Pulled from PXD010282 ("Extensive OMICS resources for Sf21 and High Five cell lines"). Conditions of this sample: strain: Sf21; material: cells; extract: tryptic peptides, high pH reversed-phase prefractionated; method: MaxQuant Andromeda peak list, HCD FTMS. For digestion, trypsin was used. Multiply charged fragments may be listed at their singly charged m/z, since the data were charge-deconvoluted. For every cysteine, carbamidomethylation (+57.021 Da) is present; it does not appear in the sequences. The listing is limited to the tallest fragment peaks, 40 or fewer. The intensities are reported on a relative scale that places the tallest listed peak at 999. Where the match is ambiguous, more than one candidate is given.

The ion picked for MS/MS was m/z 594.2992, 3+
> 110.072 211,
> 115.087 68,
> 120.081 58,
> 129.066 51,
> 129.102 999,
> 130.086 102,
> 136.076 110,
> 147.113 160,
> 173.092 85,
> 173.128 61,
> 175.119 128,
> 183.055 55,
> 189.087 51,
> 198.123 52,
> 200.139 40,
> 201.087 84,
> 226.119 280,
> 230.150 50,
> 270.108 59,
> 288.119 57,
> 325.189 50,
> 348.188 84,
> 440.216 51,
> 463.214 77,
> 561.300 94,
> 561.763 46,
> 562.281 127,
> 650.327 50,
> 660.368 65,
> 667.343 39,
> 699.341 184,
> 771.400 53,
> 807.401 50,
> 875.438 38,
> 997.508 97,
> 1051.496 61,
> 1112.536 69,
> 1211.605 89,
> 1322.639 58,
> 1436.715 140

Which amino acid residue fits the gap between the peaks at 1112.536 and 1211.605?
Subtraction gives 99.069, which matches the residue mass of valine (V) (99.068).

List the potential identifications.
DTKPQVN[Deamidated]GGALHVDSNK
Estimated confidence: 98%

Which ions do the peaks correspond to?
immonium H (110.072), y1-H2O (129.102), y1-NH3 (130.086), y1 (147.113), b3^2 (173.092), a2 (189.087), int. PQV (325.189), y3 (348.188), int. PQVN[Deamidated] (440.216), y4 (463.214), y5 (562.281), y6 (699.341), y10 (997.508), y11 (1112.536), y12 (1211.605), y13-NH3 (1322.639), y14 (1436.715)

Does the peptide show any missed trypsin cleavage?
No, none.

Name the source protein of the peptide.
Ankyrin-3 isoform X1 (LOC118280717, A0A9R0DXM4, Spodoptera frugiperda), residues 1442 to 1458 (other genes whose proteins hold it: 1).

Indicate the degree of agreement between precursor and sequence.
The expected m/z is 594.2990, making the error +0.4 ppm.